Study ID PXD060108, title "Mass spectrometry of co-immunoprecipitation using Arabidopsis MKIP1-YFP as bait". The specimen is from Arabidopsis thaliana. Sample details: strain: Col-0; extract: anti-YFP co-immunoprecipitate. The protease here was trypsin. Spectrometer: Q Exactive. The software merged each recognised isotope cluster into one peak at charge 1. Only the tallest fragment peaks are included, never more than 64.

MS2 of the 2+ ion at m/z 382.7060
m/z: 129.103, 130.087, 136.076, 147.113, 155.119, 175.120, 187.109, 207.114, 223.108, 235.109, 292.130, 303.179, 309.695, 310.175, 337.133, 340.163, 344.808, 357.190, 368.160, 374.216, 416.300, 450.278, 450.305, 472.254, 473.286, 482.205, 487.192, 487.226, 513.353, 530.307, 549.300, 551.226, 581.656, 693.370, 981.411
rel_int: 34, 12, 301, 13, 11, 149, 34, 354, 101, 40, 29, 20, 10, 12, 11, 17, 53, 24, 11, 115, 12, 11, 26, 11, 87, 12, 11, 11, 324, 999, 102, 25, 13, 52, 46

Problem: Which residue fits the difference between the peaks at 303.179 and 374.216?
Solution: Difference 71.037, in line with alanine (A) (residue mass 71.037).

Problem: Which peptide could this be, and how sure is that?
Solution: AYGVAQR (0.99)

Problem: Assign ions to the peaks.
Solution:
136.076 imm Y
175.120 y1
207.114 a2
235.109 b2
292.130 b3
303.179 y2
357.190 y3-NH3
374.216 y3
473.286 y4
530.307 y5
693.370 y6